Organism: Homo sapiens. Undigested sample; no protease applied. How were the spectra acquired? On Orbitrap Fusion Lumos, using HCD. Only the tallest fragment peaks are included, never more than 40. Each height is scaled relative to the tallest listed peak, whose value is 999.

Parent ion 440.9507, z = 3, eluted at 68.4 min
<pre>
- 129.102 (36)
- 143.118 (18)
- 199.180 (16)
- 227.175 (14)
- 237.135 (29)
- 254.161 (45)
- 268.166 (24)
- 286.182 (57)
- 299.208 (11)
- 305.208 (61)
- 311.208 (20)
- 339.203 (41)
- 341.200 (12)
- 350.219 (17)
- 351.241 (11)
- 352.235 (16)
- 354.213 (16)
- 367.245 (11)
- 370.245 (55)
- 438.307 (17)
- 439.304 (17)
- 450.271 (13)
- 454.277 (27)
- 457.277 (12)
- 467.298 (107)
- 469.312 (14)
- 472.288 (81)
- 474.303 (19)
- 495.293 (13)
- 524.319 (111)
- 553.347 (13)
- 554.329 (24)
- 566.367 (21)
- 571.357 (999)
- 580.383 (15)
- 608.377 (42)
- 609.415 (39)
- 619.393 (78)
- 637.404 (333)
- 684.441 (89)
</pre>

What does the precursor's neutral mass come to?
From (m/z − 1.00728) × 3 we get 1319.830 Da.

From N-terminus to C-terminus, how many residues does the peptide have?
It contains 13 residues.

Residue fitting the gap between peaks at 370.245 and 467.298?
The distance between the peaks is 97.053, which fits the residue mass of proline (P), 97.053.

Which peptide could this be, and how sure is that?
{"GLKAPGIIPRISV": 0.99}

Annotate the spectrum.
143.12 -> a2, 199.18 -> int. II-CO, 227.18 -> int. II, 254.16 -> int. PR, 268.17 -> int. PGI, 286.18 -> y5++, 299.21 -> b3, 339.20 -> int. APGI, 352.24 -> b4-H2O, 354.21 -> int. KAPG, 367.25 -> int. IPR, 370.25 -> b4, 439.30 -> a5, 450.27 -> b5-NH3, 454.28 -> int. PRIS, 457.28 -> y4-NH3, 467.30 -> b5, 474.30 -> y4, 524.32 -> b6, 553.35 -> y5-H2O, 554.33 -> y5-NH3, 571.36 -> y5, 619.39 -> b7-H2O, 637.40 -> b7, 684.44 -> y6

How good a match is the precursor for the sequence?
m/z calculated: 440.9502. Resulting error: +1.0 ppm.

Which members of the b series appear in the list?
b3, b4, b5, b6 and b7.

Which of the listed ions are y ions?
y4, y5 and y6.